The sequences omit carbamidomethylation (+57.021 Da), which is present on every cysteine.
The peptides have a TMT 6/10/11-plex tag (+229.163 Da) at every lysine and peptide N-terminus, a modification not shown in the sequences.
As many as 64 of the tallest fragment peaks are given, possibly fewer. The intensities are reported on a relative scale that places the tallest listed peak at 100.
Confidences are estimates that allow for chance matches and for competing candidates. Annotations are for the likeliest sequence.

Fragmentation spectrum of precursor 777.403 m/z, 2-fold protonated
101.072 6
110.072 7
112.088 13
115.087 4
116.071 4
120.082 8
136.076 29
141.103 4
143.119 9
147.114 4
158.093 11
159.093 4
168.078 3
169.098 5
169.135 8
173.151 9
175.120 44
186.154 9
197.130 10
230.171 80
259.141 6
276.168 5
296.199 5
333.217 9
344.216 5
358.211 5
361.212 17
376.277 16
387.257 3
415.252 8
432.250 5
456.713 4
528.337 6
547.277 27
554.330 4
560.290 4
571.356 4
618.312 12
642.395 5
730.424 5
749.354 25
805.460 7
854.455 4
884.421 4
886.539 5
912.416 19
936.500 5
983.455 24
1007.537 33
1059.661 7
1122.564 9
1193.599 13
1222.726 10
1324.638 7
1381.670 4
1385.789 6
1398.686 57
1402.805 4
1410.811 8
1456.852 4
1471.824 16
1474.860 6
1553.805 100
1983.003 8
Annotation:
175.120,y(1)
276.168,y(2)
571.356,y(5)
642.395,y(6)
805.460,y(7)
936.500,y(8)
1007.537,y(9)
1122.564,y(10)
1193.599,y(11)
361.212,b(1)
432.250,b(2)
547.277,b(3)
618.312,b(4)
749.354,b(5)
912.416,b(6)
983.455,b(7)
158.093,y(1)-NH3
259.141,y(2)-NH3
358.211,y(3)-NH3
554.330,y(5)-NH3
333.217,a(1)
884.421,a(6)
1553.805,parent
296.199,int PVV
112.088,imm(R-NH3)
136.076,imm(Y)
230.171,tag ion
What it could be:
#1 MADAMYAPVVTR - confident
PTMs: only the fixed ones
Calculated mass: 1552.7945 Da
Share of listed intensity explained: 64%
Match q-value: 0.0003
Protein: Glutathione S-transferase (H16_A2861, Q0K7T3)
Observed mass: 1552.791 Da
Termini: one end was not made by the enzyme
Residues the ladder does not order: P8-V10

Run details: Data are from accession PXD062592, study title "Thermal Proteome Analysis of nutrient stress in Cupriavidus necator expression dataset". The sample was obtained from Cupriavidus necator H16. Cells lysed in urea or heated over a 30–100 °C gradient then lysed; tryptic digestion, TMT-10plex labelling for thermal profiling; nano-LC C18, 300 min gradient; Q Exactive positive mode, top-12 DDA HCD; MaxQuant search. Recorded for this sample: strain: H16; material: cells. Protease used: trypsin. Acquired on Q Exactive. Fragment peaks have been charge-reduced to 1+ wherever their charge could be determined.